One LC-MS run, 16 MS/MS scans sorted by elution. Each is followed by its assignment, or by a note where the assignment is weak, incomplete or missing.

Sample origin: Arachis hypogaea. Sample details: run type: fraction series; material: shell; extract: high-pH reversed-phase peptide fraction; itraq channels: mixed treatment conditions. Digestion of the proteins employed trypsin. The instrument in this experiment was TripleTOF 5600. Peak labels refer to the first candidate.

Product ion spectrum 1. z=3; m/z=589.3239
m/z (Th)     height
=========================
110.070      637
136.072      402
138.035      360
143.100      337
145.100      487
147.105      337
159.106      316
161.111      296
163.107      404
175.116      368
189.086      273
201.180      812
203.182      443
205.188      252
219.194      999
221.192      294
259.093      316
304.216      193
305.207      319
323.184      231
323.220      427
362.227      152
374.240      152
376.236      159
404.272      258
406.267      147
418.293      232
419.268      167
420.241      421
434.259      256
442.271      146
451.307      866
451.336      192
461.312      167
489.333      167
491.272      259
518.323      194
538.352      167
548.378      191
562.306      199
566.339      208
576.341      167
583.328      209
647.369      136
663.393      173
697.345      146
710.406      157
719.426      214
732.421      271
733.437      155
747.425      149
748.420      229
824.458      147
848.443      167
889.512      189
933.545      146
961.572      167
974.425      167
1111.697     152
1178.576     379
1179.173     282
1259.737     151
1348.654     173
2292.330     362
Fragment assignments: none
Likeliest peptide: unidentified

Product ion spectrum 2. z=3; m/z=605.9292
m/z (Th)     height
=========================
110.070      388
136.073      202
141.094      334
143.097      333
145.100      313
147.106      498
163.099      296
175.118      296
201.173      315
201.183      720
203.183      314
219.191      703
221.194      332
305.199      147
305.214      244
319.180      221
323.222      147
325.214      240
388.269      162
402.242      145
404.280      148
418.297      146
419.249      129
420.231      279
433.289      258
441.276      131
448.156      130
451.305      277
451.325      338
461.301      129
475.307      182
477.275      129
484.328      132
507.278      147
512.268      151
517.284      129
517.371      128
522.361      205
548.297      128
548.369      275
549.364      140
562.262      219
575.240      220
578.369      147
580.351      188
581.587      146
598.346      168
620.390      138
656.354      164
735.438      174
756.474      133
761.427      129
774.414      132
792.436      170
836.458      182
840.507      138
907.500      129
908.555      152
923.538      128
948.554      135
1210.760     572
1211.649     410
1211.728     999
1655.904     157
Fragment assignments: none
Likeliest peptide: no confident match

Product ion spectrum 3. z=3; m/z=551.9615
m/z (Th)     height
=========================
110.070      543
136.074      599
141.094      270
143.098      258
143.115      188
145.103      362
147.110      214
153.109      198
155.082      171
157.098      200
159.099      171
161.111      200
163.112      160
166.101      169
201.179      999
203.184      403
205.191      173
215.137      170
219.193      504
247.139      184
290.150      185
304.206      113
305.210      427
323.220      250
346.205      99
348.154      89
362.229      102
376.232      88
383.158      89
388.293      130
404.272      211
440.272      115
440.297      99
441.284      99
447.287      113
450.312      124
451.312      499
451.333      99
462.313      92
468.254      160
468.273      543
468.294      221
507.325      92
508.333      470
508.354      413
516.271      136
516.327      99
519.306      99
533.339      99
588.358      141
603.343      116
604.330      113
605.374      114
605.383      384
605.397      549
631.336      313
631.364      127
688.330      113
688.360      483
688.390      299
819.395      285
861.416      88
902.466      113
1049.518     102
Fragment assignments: y1 +K(itraq8) at 451.31; y2 +G at 508.33; y3 +P at 605.40; b1 +(itraq8)-Y at 468.27; b2 +Y at 631.34; b3 +G at 688.36; b4 +M at 819.40; y3-NH3 at 588.36; a1 at 440.27; a2 at 603.34; Imm-Y at 136.07; intact tag at 305.21
Likeliest peptide: (itraq8)-YYGMTEPGK(itraq8)
Certainty: good
Other candidates: none
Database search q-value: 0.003

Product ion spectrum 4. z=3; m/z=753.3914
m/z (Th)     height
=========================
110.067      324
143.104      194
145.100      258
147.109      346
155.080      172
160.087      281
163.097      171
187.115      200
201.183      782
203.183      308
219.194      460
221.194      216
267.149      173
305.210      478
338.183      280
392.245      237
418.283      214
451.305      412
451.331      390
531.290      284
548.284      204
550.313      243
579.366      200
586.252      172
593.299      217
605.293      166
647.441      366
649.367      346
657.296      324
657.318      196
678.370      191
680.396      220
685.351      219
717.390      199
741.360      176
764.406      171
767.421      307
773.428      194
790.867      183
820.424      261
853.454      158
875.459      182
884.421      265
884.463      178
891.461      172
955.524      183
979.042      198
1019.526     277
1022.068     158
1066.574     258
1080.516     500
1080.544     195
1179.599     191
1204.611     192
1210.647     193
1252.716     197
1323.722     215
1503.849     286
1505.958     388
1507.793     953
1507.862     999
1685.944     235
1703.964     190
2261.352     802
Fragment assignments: none
Likeliest peptide: not identified

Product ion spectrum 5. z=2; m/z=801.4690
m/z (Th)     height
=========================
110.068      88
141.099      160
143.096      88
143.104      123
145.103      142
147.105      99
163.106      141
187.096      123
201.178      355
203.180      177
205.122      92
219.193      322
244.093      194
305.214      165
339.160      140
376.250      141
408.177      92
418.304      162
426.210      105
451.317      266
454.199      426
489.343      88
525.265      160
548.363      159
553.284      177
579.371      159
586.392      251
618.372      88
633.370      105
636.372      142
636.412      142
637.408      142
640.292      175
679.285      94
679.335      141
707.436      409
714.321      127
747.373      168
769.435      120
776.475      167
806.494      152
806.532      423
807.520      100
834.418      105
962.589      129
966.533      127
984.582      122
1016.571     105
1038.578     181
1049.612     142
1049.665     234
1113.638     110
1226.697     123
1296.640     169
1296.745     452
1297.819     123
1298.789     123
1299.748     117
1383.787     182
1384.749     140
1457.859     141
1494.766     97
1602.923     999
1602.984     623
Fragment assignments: y1 +K(itraq8) at 451.32; y2 +W at 637.41; y5 +AIY at 984.58; y6 +E at 1113.64; y7 +L at 1226.70; b1 +(itraq8)-A at 376.25; b2 +L at 489.34; b3 +E at 618.37; intact tag at 305.21
Likeliest peptide: (itraq8)-ALEAIYWK(itraq8)
Certainty: tentative
Other candidates: none

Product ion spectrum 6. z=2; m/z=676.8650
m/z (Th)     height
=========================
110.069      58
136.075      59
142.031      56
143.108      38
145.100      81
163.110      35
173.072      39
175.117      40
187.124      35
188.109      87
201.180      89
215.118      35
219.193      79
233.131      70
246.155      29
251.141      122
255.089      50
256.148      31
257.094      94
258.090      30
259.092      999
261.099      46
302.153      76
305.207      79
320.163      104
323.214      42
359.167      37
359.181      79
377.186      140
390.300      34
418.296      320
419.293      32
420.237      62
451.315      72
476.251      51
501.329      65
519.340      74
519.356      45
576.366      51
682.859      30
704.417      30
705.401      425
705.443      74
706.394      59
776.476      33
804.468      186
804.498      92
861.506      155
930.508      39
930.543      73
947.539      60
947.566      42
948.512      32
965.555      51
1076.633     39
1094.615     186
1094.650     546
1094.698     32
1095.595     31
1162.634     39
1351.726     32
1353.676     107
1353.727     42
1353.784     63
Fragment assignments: none
Likeliest peptide: unassigned

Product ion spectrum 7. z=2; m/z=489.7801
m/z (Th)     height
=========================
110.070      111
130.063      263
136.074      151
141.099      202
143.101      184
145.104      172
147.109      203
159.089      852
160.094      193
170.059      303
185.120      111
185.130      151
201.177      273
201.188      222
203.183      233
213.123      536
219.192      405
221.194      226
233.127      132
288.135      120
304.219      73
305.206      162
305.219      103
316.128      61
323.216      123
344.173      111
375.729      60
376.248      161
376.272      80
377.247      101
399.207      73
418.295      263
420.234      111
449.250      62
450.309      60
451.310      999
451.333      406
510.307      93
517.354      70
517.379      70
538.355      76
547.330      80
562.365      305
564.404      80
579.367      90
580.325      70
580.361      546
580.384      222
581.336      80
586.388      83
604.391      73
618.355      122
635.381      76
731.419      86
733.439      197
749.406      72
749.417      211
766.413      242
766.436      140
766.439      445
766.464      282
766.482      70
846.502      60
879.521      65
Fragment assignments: y1 +K(itraq8) at 451.31; y2 +S at 538.36; y5 +GGN at 766.44; b2 +(ac)-VA at 213.12; y5-NH3 at 749.41; a2 at 185.13
Likeliest peptide: (ac)-VAGGNSK(itraq8)
Certainty: speculative
Other candidates: none

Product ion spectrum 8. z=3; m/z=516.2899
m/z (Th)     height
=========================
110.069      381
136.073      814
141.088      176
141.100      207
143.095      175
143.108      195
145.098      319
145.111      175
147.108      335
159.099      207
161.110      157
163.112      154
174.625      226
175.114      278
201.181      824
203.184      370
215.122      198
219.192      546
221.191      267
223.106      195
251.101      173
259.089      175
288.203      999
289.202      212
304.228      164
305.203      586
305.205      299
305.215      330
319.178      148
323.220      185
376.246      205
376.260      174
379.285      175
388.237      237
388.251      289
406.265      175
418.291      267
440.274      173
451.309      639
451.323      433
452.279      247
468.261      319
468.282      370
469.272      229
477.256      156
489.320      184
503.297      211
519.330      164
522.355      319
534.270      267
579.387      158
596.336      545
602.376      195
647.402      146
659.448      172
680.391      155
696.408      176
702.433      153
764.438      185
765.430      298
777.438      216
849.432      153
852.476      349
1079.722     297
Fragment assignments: none
Likeliest peptide: no peptide assigned

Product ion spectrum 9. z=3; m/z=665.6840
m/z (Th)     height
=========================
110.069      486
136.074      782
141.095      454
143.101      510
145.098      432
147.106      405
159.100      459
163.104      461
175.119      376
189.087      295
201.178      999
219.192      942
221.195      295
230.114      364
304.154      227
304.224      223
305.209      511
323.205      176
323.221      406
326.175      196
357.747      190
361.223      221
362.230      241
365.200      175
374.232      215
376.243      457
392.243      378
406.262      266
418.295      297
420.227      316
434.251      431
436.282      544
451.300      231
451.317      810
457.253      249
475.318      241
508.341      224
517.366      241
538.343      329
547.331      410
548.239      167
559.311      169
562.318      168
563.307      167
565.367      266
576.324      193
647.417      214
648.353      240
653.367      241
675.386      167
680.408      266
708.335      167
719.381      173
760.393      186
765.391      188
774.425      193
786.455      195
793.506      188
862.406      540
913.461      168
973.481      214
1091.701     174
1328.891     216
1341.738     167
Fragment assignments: none
Likeliest peptide: unknown

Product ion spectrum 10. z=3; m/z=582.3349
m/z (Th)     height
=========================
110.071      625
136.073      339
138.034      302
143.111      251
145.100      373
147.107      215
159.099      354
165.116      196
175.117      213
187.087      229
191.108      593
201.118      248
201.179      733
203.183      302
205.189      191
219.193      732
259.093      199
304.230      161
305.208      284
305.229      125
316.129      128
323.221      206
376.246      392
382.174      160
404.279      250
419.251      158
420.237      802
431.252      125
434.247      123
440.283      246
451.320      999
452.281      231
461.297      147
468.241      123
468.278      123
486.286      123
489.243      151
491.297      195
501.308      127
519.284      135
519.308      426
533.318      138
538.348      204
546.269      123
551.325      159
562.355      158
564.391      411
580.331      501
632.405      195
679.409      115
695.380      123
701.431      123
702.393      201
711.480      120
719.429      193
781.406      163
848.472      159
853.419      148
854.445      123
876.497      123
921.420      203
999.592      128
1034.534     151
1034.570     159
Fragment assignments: y1 +K(itraq8) at 451.32; y2 +L at 564.39; y3 +F at 711.48; b1 +(itraq8)-D at 420.24; b2 +V at 519.31; b4 +LS at 719.43; b5 +E at 848.47; b7 +AD at 1034.53
Likeliest peptide: (itraq8)-DVLSEADFLK(itraq8)
Certainty: good
Other candidates: none
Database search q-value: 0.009

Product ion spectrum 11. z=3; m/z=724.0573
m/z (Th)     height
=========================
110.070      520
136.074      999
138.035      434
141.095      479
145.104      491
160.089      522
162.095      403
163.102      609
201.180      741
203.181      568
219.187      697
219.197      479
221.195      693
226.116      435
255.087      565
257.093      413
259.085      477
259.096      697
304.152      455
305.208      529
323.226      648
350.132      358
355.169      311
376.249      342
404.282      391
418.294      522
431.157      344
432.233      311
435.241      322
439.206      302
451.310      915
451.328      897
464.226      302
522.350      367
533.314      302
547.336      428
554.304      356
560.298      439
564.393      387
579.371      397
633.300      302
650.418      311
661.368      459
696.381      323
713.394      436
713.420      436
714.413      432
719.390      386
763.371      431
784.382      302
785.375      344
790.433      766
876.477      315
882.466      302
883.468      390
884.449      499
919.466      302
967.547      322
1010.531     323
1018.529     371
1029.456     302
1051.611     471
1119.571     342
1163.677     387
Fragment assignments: y6 at 713.39; b1 +(itraq8)-L at 418.29; b2 +E at 547.34; b4 +DG at 719.39; b5 +A at 790.43; b6 +E at 919.47; b7 +V at 1018.53; b8 +T at 1119.57
Likeliest peptide: (itraq8)-LEDGAEVTPQIPVLNDR
Certainty: good
Other candidates: none
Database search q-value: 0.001

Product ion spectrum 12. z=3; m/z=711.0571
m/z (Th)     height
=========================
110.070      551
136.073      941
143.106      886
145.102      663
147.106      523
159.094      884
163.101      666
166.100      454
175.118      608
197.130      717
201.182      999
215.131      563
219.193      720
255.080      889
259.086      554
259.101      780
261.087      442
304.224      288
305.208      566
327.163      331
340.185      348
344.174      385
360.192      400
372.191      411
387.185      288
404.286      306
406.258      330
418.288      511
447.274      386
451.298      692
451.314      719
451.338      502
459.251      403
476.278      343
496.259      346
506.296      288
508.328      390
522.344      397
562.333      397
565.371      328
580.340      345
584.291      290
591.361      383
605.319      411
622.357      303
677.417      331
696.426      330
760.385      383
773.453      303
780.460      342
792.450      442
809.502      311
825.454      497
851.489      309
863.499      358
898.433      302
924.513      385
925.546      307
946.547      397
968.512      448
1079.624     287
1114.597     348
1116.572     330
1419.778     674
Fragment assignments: y1 +K(itraq8) at 451.31; y2 +N at 565.37; y4 +HA at 773.45; b5 at 792.45; b7-H2O at 968.51; Imm-H at 110.07
Likeliest peptide: (itraq8)-DSTAIGHPFQHANK(itraq8)
Certainty: speculative
Other candidates: none

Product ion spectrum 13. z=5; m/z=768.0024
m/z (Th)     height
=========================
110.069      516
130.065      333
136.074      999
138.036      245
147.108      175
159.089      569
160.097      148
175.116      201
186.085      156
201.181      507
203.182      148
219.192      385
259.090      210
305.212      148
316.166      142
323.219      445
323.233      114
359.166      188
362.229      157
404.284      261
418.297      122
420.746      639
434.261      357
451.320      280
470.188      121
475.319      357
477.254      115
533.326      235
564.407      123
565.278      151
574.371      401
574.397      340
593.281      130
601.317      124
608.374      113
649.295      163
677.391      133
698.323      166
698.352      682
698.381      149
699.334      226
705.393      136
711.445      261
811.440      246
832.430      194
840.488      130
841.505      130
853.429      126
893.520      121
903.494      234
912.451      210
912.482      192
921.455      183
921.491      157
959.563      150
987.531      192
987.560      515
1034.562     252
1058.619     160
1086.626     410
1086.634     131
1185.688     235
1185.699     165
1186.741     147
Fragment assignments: none
Likeliest peptide: unidentified

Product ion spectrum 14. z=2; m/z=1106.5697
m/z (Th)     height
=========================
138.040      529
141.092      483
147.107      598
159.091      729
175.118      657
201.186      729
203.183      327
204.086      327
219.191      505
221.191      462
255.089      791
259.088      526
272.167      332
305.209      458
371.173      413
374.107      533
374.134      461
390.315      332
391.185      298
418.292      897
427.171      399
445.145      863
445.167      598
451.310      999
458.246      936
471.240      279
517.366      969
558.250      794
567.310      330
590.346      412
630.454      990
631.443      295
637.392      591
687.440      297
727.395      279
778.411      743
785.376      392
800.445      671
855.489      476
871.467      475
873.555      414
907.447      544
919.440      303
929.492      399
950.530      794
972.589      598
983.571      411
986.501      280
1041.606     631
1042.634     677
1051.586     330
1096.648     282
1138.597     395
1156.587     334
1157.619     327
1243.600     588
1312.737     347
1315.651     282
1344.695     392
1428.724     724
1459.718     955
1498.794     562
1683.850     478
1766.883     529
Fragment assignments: none
Likeliest peptide: unknown

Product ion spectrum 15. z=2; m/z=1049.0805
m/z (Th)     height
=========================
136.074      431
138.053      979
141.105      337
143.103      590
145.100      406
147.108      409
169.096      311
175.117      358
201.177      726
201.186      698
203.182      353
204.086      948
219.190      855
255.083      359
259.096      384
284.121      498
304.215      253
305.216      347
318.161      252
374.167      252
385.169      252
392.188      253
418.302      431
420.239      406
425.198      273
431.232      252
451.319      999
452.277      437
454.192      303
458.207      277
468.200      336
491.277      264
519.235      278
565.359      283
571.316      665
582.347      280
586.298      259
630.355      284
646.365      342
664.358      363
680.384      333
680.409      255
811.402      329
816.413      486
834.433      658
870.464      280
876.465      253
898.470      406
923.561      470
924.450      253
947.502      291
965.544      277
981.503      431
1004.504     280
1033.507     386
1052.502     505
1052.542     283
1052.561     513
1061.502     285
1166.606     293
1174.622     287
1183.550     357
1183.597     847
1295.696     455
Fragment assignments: y1 +K(itraq8) at 451.32; y5 at 923.56; b1 +(itraq8)-F at 452.28; b2 +L at 565.36; b3 +D at 680.38; b5 +SM at 898.47; b7 +YL at 1174.62; Imm-Y at 136.07; intact tag at 305.22
Likeliest peptide: (itraq8)-FLDSMYLPFEVK(itraq8)
Certainty: tentative
Other candidates: none

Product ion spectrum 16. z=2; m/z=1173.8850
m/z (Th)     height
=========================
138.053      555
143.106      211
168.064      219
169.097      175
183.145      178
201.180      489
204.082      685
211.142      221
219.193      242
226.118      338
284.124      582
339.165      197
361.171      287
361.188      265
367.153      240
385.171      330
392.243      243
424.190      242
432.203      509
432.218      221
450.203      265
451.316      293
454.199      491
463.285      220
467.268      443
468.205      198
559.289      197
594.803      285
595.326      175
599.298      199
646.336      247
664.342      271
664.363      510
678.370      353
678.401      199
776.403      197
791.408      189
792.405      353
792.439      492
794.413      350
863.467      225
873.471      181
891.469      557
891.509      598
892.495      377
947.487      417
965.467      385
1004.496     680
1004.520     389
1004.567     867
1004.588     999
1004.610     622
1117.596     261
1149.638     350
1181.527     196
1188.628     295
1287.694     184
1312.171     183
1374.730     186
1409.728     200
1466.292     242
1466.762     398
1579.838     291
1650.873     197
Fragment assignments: none
Likeliest peptide: unidentified